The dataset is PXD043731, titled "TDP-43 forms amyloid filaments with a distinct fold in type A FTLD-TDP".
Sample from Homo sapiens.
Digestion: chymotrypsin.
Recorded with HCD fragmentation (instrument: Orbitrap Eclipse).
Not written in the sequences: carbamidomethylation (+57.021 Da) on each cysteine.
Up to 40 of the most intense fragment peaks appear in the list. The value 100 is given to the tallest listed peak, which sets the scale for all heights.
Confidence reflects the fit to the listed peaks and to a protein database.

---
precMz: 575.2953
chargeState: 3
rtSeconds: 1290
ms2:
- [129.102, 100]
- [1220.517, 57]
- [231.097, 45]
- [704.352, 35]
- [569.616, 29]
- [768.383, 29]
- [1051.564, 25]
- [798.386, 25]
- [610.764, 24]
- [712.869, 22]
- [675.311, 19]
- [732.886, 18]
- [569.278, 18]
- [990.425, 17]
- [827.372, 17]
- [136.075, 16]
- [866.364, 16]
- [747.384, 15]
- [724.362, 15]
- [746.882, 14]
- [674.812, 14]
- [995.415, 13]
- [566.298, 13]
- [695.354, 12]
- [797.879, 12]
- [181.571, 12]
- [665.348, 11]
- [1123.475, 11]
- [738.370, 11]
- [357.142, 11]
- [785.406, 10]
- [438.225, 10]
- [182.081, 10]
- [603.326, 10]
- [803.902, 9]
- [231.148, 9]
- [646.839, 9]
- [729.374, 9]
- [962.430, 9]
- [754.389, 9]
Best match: LSQSHVARATPGSDQAV
P(correct): 90%
Also possible: none
Elemental formula: C71H118N24O26
Monoisotopic mass: 1722.8649 Da
Error: -0.5 ppm
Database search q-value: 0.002
Protein: Neurochondrin (NCDN, Q9UBB6)
Location: 603-619
Precursor neutral mass: 1722.864 Da
Cleavage: one end was not made by the enzyme
Residues whose order the peaks leave open: L1-T10, P11-G12
Peak identities:
m/z 1051.564: b10
m/z 603.326: b12^2+
m/z 646.839: b13^2+
m/z 704.352: b14^2+
m/z 768.383: b15^2+
m/z 803.902: b16^2+
m/z 566.298: b11-17^2+
m/z 695.354: b14-18^2+
m/z 569.616: precursor-17^3+
m/z 357.142: int. PGSD